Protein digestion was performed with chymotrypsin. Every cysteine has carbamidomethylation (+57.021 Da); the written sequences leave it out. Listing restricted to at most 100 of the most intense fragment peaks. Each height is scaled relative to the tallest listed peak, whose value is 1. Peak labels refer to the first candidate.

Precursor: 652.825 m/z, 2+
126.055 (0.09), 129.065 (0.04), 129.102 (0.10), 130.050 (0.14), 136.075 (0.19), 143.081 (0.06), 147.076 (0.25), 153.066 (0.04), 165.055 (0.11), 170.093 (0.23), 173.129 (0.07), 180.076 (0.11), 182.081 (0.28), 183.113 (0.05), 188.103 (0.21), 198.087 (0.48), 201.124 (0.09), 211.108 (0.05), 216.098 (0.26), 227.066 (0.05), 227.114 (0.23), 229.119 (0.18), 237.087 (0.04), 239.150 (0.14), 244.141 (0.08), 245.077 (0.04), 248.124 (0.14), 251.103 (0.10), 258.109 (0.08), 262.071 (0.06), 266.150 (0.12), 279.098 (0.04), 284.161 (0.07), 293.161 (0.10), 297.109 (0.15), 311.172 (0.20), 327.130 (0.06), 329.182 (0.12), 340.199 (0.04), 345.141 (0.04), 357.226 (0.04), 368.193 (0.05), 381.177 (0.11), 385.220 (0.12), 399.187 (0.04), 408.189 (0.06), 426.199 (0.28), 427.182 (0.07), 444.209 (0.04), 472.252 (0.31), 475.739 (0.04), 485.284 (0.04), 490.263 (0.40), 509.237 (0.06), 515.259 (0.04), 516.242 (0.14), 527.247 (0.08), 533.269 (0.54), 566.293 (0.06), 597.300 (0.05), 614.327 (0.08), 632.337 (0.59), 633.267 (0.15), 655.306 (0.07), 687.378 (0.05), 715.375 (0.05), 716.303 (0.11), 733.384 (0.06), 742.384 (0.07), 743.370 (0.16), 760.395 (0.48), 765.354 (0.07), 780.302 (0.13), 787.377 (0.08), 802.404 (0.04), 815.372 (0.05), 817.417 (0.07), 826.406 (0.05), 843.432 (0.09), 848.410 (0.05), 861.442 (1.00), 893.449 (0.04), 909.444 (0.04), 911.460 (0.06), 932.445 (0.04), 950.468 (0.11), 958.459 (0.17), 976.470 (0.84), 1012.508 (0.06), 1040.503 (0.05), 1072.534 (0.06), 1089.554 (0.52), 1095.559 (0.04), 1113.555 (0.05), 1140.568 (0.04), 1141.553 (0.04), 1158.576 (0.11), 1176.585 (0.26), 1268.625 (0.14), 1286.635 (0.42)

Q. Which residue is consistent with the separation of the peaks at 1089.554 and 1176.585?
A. The spacing comes out at 87.031. That corresponds to serine (S), residue mass 87.032.

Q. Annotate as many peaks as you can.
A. 147.076 [y1 +Q] | 248.124 [y2 +T] | 533.269 [y4 +RE] | 632.337 [y5 +V] | 760.395 [y6 +Q] | 861.442 [y7 +T] | 976.470 [y8 +D] | 1089.554 [y9 +L] | 1176.585 [y10 +S] | 216.098 [b2 +QS] | 329.182 [b3 +L] | 444.209 [b4 +D] | 1158.576 [b10] | 129.065 [y1-18] | 130.050 [y1-17] | 515.259 [y4-18] | 516.242 [y4-17] | 614.327 [y5-18] | 742.384 [y6-18] | 743.370 [y6-17] | 843.432 [y7-18] | 958.459 [y8-18] | 1072.534 [y9-17] | 198.087 [b2-18] | 311.172 [b3-18] | 426.199 [b4-18] | 427.182 [b4-17] | 527.247 [b5-18] | 655.306 [b6-18] | 911.460 [b8-17] | 1040.503 [b9-17] | 1140.568 [b10-18] | 1141.553 [b10-17] | 188.103 [a2] | 173.129 [internal SL-28] | 183.113 [internal SL-18] | 201.124 [internal SL] | 229.119 [internal LD] | 327.130 [internal DTQ-18] | 345.141 [internal DTQ] | 385.220 [internal VRE] | 485.284 [internal TQVR]

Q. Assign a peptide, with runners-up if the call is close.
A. QSLDTQVRETQ 99%

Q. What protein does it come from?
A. RNA helicase (eif-4a3, Q9BL61), residues 86 to 96 (other genes whose proteins hold it: 1).

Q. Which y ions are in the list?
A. y1, y2, y4, y5, y6, y7, y8, y9 and y10.